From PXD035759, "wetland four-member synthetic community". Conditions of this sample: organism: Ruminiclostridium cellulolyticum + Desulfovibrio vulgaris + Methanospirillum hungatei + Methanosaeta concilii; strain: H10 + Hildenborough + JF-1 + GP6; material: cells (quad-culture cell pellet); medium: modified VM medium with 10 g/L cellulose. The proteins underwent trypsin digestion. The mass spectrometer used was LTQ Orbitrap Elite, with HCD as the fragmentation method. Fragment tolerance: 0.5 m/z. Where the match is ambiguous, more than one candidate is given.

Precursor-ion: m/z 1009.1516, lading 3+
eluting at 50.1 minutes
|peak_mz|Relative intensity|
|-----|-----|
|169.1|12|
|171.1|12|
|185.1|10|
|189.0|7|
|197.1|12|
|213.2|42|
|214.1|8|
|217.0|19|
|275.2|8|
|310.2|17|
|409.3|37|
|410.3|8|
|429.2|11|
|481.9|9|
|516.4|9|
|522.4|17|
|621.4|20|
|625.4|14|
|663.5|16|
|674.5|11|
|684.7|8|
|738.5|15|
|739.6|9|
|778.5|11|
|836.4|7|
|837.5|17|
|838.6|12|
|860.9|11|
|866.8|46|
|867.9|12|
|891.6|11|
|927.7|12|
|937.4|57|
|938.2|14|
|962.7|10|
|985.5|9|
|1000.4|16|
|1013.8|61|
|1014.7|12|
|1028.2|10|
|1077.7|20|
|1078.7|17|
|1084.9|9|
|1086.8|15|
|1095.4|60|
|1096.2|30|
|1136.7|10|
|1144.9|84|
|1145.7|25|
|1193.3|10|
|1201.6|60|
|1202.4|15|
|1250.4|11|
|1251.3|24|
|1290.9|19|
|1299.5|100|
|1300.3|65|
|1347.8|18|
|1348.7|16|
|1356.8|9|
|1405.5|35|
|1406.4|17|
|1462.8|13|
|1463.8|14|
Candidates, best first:
- TDPDPVIVYGDYNNDGNVDALDFAGLKK (0.99)
Modifications: none | Molecular formula: C134H201N33O47 | Calculated mass: 3024.4353 Da | Intensity explained: 55% | Cleavages seen: 16 of 27 | Protein: Endoglucanase A (celCCA, P17901) | Location: 405-432 | Measured neutral mass: 3024.433 Da | Order not shown by the fragments: T1-D2, P5-V6, G10-D11, Y12-D15, G16-V18, A24-L26
Interpreted peaks: 189.0 = a2, 217.0 = b2, 275.2 = y2, 429.2 = b4, 481.9 = y9(2+), 516.4 = y5, 625.4 = b6, 663.5 = y6, 674.5 = y13(2+), 738.5 = b7, 739.6 = b7 isotope, 778.5 = y7, 837.5 = b8, 866.8 = y24(3+), 891.6 = y8, 927.7 = y17(2+), 937.4 = y26(3+), 962.7 = y9, 1000.4 = b9, 1013.8 = y19(2+), 1077.7 = y10, 1078.7 = y10 isotope, 1095.4 = y20(2+), 1144.9 = y21(2+), 1299.5 = y24(2+), 1347.8 = y13, 1348.7 = y13 isotope, 1356.8 = y25(2+), 1405.5 = y26(2+), 1462.8 = y14 or y27(2+)